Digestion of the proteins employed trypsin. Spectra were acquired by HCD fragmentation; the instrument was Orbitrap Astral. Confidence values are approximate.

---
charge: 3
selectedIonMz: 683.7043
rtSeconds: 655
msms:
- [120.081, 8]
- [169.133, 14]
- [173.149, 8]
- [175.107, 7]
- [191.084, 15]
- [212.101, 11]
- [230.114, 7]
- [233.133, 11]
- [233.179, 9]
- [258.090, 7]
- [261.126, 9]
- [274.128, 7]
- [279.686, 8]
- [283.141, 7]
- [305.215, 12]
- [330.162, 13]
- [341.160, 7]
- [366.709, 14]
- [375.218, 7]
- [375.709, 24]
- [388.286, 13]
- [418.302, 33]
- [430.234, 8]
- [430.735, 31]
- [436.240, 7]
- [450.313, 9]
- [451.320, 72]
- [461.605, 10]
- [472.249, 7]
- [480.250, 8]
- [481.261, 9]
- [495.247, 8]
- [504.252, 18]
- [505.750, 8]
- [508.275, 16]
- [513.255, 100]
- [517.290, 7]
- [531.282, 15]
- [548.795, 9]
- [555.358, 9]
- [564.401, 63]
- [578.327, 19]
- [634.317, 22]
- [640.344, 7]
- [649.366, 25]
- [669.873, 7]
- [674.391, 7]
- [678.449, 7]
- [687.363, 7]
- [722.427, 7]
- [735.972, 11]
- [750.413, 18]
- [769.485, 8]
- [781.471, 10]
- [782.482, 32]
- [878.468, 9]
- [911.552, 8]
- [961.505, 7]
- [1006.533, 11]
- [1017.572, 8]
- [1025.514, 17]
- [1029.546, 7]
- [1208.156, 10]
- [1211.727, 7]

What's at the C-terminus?
That is lysine (K).

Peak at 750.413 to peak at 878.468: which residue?
Here the gap is 128.055, a match for glutamine (Q) with its residue mass of 128.059.

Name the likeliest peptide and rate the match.
(+304.21)-IC(+57.02)ATQM(+15.99)LESMIK(+304.21) - near certain

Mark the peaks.
451.320 = y1, 564.401 = y2, 418.302 = b1, 782.482 = y4, 649.366 = b3, 578.327 = b2, 750.413 = b4, 1025.514 = b6, 305.215 = tag ion, 878.468 = b5, 961.505 = b6-CH4SO

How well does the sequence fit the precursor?
The m/z calculates to 683.7061, so the error is -2.7 ppm.

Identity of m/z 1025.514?
Assignment for m/z 1025.514: b6, i.e. the first 6 residues (ICATQM), charge 1+.

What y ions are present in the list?
y1, y2 and y4.